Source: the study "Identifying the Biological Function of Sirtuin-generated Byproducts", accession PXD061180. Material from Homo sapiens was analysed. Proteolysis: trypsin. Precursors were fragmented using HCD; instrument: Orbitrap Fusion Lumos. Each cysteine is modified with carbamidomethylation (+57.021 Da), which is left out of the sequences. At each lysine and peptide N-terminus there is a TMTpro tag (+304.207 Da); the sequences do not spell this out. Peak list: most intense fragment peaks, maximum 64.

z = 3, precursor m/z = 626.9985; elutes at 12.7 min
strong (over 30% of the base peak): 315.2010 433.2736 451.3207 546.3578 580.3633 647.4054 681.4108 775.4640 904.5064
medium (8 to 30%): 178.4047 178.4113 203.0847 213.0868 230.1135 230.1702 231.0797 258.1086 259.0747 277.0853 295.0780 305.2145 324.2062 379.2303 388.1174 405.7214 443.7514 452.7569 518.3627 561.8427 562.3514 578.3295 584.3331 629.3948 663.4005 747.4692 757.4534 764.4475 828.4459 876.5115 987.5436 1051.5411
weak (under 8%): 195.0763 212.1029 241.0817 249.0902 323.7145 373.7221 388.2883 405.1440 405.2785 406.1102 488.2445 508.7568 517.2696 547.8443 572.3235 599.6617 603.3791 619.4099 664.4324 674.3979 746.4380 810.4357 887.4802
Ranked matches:
#1 QLTQEM[Oxidation]M[Oxidation]TEK | 99%
Mods: oxidation on M6 and oxidation on M7 | Molecular formula: C66[13C]14H137N15[15N]4O27S2 | Precursor mass error: +0.7 ppm | Matched intensity: 75% | Backbone bonds with an ion: 9 of 9 | Protein's organism: Homo sapiens | Neutral mass: 1877.974 Da | Order not fixed by the main ion series: none
Peak identities: 451.3207 -> y1; 580.3633 -> y2; 681.4108 -> y3; 828.4459 -> y4; 488.2445 -> y5(2+); 433.2736 -> b1; 546.3578 -> b2; 647.4054 -> b3; 775.4640 -> b4; 904.5064 -> b5; 1051.5411 -> b6; 562.3514 -> y2-18; 663.4005 -> y3-18; 764.4475 -> y4-64; 810.4357 -> y4-18; 405.7214 -> y4-18(2+); 629.3948 -> b3-18; 757.4534 -> b4-18; 887.4802 -> b5-17; 987.5436 -> b6-64; 405.2785 -> a1; 518.3627 -> a2; 619.4099 -> a3; 747.4692 -> a4; 876.5115 -> a5; 212.1029 -> int. TQ-18; 230.1135 -> int. TQ; 231.0797 -> int. M[Oxidation]T-18; 249.0902 -> int. M[Oxidation]T; 258.1086 -> int. QE; 259.0747 -> int. EM[Oxidation]-18; 277.0853 -> int. EM[Oxidation]; 295.0780 -> int. M[Oxidation]M[Oxidation]; 405.1440 -> int. QEM[Oxidation]; 305.2145 -> cleaved tag